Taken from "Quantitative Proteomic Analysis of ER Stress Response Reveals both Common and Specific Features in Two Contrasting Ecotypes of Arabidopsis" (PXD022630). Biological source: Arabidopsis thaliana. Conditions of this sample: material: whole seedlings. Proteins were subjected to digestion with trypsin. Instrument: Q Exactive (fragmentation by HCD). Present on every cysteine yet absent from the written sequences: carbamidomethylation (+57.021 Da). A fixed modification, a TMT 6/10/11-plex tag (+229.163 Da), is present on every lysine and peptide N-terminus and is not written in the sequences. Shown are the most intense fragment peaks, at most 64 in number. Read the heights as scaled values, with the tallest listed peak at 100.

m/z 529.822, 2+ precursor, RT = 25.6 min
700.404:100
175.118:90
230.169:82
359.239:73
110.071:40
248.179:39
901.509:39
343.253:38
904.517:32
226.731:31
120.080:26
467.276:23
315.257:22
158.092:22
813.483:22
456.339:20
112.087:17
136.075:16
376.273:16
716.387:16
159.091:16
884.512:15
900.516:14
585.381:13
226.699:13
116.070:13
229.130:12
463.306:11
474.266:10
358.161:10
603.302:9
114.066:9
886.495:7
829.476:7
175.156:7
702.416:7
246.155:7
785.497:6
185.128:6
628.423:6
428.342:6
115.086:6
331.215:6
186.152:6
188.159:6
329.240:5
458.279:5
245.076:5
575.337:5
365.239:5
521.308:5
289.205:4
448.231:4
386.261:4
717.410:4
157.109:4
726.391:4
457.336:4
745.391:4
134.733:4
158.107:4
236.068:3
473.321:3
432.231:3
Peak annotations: [(175.118, "y1"), (246.155, "y2"), (359.239, "y3"), (474.266, "y4"), (603.302, "y5"), (716.387, "y6"), (343.253, "b1"), (456.339, "b2"), (585.381, "b3"), (700.404, "b4"), (813.483, "b5"), (884.512, "b6"), (157.109, "y1-H2O"), (158.092, "y1-NH3"), (229.130, "y2-NH3"), (315.257, "a1"), (428.342, "a2"), (785.497, "a5"), (521.308, "precursor-NH3++"), (185.128, "int. LA"), (245.076, "int. ED"), (358.161, "int. IED"), (112.087, "imm(R-NH3)"), (230.169, "tag ion"), (457.336, "b2 M+1")]
Proposed peptide: LIEDLAR, 50% / LLEDLAR, 50%
Leucine and isoleucine cannot be told apart here.
Measured neutral mass: 1057.629 Da